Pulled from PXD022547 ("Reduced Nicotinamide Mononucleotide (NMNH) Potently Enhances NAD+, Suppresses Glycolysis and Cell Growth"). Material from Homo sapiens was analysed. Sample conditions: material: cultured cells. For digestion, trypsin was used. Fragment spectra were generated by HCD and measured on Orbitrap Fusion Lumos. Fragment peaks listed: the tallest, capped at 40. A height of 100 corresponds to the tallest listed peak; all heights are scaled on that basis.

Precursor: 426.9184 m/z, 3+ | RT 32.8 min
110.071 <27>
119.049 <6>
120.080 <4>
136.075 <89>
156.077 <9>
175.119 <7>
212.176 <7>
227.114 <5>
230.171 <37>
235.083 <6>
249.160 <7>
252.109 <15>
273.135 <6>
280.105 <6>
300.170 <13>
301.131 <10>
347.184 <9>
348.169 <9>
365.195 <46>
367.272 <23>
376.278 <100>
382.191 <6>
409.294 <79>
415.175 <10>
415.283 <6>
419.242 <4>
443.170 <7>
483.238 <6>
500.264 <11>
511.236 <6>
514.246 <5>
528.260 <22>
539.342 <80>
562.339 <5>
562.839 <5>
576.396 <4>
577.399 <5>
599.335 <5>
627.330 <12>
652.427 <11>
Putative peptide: LNHYVLYK[TMT6plex] - high
Formula: C59[13C]4H96N13[15N]O14 | Calculated mass: 1277.7335 Da | Mass error: -0.1 ppm | Cleavages seen: 5 of 7 | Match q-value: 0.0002 | Neutral mass: 1277.733 Da | Residues the ladder does not order: L1-H3
Peaks accounted for: 376.28 -> y1 | 136.08 -> imm. Y | 539.34 -> y2 | 365.20 -> b3 | 230.17 -> cleaved tag | 110.07 -> imm. H | 528.26 -> b4 | 252.11 -> internal NH | 627.33 -> b5 | 500.26 -> a4 | 652.43 -> y3 | 415.18 -> internal NHY | 301.13 -> internal HY | 347.18 -> b3-18 | 348.17 -> b3-17 | 511.24 -> b4-17 | 273.14 -> internal HY-28 | 514.25 -> internal NHYV | 599.34 -> a5